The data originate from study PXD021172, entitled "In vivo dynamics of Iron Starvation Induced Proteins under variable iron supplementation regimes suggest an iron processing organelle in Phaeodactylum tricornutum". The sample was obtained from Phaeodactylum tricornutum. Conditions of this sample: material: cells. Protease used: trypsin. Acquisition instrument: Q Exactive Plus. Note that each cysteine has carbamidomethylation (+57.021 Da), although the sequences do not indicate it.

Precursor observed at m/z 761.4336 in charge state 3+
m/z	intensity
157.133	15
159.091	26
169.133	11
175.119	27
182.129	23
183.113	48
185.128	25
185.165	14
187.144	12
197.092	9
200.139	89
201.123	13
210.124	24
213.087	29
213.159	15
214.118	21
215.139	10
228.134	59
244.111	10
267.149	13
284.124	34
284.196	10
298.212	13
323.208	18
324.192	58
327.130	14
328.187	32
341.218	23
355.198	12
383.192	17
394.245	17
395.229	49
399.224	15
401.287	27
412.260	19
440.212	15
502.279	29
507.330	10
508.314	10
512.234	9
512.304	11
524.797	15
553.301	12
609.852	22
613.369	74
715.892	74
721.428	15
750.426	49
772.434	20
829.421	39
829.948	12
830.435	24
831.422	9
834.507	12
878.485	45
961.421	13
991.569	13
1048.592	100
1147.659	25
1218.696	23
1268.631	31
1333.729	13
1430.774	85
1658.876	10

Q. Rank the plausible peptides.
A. {"QVLALVDLPDAVGIQHPDILR": 0.99}

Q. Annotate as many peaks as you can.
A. 175.119 (y1), 401.287 (y3), 613.369 (y5), 750.426 (y6), 878.485 (y7), 991.569 (y8), 1048.592 (y9), 524.797 (y9^2), 1147.659 (y10), 1218.696 (y11), 609.852 (y11^2), 1333.729 (y12), 1430.774 (y13), 715.892 (y13^2), 772.434 (y14^2), 1658.876 (y15), 829.948 (y15^2), 228.134 (b2), 341.218 (b3), 412.260 (b4), 210.124 (b2-H2O), 323.208 (b3-H2O), 324.192 (b3-NH3), 394.245 (b4-H2O), 395.229 (b4-NH3), 507.330 (b5-H2O), 508.314 (b5-NH3), 721.428 (b7-H2O), 834.507 (b8-H2O), 200.139 (a2), 157.133 (internal LA-CO), 185.128 (internal LA), 185.165 (internal VL-CO), 213.087 (internal PD), 213.159 (internal VL), 284.124 (internal PDA), 284.196 (internal VLA), 298.212 (internal LAL), 328.187 (internal LVD), 383.192 (internal PDAV), 399.224 (internal ALVD), 440.212 (internal PDAVG), 553.301 (internal PDAVGI)

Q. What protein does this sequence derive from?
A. Aminotransferase class I/classII large domain-containing protein (PHATRDRAFT_34010, B7FUH0), residues 59 to 79.